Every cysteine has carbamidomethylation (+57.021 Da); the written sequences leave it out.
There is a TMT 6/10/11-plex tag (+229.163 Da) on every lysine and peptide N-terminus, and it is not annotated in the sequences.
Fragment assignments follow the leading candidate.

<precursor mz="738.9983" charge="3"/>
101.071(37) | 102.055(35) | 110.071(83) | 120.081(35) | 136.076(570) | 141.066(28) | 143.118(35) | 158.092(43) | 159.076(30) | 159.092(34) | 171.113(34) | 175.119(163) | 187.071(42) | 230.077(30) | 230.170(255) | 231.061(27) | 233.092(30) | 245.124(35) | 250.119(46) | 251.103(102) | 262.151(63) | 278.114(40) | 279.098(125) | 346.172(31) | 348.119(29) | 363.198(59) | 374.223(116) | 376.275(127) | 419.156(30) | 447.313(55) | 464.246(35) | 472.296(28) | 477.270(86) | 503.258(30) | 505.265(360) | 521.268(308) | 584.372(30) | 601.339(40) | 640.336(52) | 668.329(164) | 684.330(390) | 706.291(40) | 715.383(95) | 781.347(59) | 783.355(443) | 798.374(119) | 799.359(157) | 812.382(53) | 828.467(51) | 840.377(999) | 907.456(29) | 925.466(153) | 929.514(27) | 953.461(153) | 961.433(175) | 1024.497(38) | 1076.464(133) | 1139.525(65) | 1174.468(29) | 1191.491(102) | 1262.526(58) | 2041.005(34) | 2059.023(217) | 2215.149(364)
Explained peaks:
136.08  Y immonium
141.07  GT-H2O internal
143.12  GL-CO internal
158.09  y1-NH3
159.08  GT internal
171.11  GL internal
175.12  y1
187.07  AD internal
230.17  cleaved tag
231.06  DN(deam) internal
245.12  y2-NH3
250.12  YN-CO internal
251.10  YD-CO internal
262.15  y2
278.11  YN internal
279.10  YD internal
346.17  y3-NH3
363.20  y3
374.22  b2
464.25  y4
477.27  a3
503.26  y5-H2O
505.27  b3
521.27  y5
640.34  a4
668.33  b4
684.33  y6
781.35  y7-NH3
783.36  b5
798.37  y7
812.38  a6
840.38  b6
925.47  a7
953.46  b7
961.43  y8
1024.50  b8
1076.46  y9
1139.53  b9
1174.47  y10-NH3
1191.49  y10
1262.53  y11
Peptide call: GSMYDGLADN(deam)YNYGTTSR - highly likely; else GSMYDGLADNYN(deam)YGTTSR - less likely
Localization is not certain.
Mods: deamidation on N10; Calculated mass: 2213.9738 Da; Error: -0.3 ppm; Cleavages seen: 16 of 17; From protein: Plakophilin-1 (PKP1, Q13835); Organism: Homo sapiens; Order taken from the database: G1-S2

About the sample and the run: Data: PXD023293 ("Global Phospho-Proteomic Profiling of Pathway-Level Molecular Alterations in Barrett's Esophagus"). The sample was sourced from Homo sapiens. Experimental condition: material: esophageal biopsy; multiplexed: Barrett's esophagus, paired adjacent normal and non-Barrett's control biopsies. The enzyme used for digestion was trypsin. Source instrument: Q Exactive HF-X. Multiply charged fragments may be listed at their singly charged m/z, since the data were charge-deconvoluted.